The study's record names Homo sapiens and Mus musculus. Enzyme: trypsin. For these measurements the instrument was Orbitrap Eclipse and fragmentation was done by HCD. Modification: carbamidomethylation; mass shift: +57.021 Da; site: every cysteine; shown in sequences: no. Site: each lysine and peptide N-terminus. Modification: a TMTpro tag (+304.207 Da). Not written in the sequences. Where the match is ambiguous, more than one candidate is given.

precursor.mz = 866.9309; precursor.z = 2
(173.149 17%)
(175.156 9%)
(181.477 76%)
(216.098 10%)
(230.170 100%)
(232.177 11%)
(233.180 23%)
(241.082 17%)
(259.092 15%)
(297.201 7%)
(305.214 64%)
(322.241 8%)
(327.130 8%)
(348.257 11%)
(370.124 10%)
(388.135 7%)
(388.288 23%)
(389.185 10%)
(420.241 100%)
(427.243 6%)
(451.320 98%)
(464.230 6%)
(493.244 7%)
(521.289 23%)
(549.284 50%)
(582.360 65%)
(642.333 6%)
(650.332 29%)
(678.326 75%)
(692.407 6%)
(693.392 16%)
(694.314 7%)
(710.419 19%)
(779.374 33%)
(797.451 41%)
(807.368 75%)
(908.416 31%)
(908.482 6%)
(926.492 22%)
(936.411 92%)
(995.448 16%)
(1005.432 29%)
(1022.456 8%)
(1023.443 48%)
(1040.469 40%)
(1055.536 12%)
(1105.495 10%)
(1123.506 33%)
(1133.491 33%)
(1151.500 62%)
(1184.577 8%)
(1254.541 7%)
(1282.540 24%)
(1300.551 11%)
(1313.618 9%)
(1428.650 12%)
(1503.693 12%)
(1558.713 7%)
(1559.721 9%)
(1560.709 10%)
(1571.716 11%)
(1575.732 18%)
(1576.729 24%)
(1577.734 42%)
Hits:
1) DEEEESQMK, probability 0.99
Molecular formula: C59[13C]14H119N13[15N]4O28S
Precursor mass error: -0.6 ppm
Backbone bonds with an ion: 8 of 8
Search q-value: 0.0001
Precursor neutral mass: 1731.847 Da
Ion assignments:
(173.149 17%) <none>
(175.156 9%) <none>
(181.477 76%) <none>
(216.098 10%) <internal-SQ>
(230.170 100%) <none>
(232.177 11%) <none>
(233.180 23%) <none>
(241.082 17%) <internal-EE-H2O>
(259.092 15%) <internal-EE>
(297.201 7%) <none>
(305.214 64%) <tag ion>
(322.241 8%) <none>
(327.130 8%) <none>
(348.257 11%) <none>
(370.124 10%) <internal-EEE-H2O>
(388.135 7%) <internal-EEE>
(388.288 23%) <none>
(389.185 10%) <none>
(420.241 100%) <b1>
(427.243 6%) <none>
(451.320 98%) <y1>
(464.230 6%) <none>
(493.244 7%) <none>
(521.289 23%) <a2>
(549.284 50%) <b2>
(582.360 65%) <y2>
(642.333 6%) <none>
(650.332 29%) <a3>
(678.326 75%) <b3>
(692.407 6%) <y3-H2O>
(693.392 16%) <y3-NH3>
(694.314 7%) <none>
(710.419 19%) <y3>
(779.374 33%) <a4>
(797.451 41%) <y4>
(807.368 75%) <b4>
(908.416 31%) <a5>
(908.482 6%) <y5-H2O>
(926.492 22%) <y5>
(936.411 92%) <b5>
(995.448 16%) <a6>
(1005.432 29%) <b6-H2O>
(1022.456 8%) <none>
(1023.443 48%) <b6>
(1040.469 40%) <none>
(1055.536 12%) <y6>
(1105.495 10%) <none>
(1123.506 33%) <a7>
(1133.491 33%) <b7-H2O>
(1151.500 62%) <b7>
(1184.577 8%) <y7>
(1254.541 7%) <a8>
(1282.540 24%) <b8>
(1300.551 11%) <none>
(1313.618 9%) <y8>
(1428.650 12%) <none>
(1503.693 12%) <none>
(1558.713 7%) <none>
(1559.721 9%) <none>
(1560.709 10%) <none>
(1571.716 11%) <none>
(1575.732 18%) <none>
(1576.729 24%) <none>
(1577.734 42%) <none>